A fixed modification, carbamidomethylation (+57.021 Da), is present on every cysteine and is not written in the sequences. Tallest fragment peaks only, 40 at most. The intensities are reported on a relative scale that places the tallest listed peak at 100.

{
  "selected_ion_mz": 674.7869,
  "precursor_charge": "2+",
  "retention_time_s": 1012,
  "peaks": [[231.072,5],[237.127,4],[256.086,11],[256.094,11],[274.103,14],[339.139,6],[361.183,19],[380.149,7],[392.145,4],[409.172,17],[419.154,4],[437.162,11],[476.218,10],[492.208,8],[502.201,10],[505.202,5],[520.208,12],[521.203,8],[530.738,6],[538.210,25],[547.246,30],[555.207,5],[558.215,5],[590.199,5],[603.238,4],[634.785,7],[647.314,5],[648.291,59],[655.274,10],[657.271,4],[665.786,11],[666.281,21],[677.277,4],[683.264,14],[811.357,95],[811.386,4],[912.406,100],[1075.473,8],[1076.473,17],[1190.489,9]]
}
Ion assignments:
  1075.473 y9
  274.103 b3 +ADS
  256.094 b3-H2O
  665.786 precursor-H2O++
  666.281 precursor-NH3++
ID: ADSFSTSDFESR
Probability: 0.60
Measured neutral mass: 1347.559 Da

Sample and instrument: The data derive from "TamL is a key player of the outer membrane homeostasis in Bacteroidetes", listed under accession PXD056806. The sample material stems from Flavobacterium johnsoniae. The sample was digested using trypsin. Instrument: timsTOF Pro.